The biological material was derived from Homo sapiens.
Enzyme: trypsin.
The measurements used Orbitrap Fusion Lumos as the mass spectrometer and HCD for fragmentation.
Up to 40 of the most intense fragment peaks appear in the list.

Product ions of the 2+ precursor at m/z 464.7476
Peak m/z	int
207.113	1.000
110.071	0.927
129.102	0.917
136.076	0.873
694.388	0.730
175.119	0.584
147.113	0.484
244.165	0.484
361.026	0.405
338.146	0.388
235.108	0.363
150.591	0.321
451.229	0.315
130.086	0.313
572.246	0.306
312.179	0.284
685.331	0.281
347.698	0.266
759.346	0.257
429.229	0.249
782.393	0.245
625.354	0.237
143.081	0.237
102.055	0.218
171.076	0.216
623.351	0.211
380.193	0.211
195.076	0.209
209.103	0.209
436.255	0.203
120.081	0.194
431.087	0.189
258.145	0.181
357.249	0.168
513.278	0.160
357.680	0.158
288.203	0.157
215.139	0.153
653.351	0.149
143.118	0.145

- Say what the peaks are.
  147.113 → y1 +K
244.165 → y2 +P
357.249 → y3 +L
623.351 → y5 +HE
312.179 → y5(2+)
694.388 → y6 +A
347.698 → y6(2+)
429.229 → y7(2+) +Y
235.108 → b2 +AY
572.246 → b5 +AHE
685.331 → b6 +L
129.102 → y1-H2O
130.086 → y1-NH3
207.113 → a2
209.103 → internal-AH
338.146 → internal-AHE
380.193 → internal-HEL
451.229 → internal-AHEL
102.055 → imm. E
110.071 → imm. H
136.076 → imm. Y

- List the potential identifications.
  1. AYAHELPK - 0.99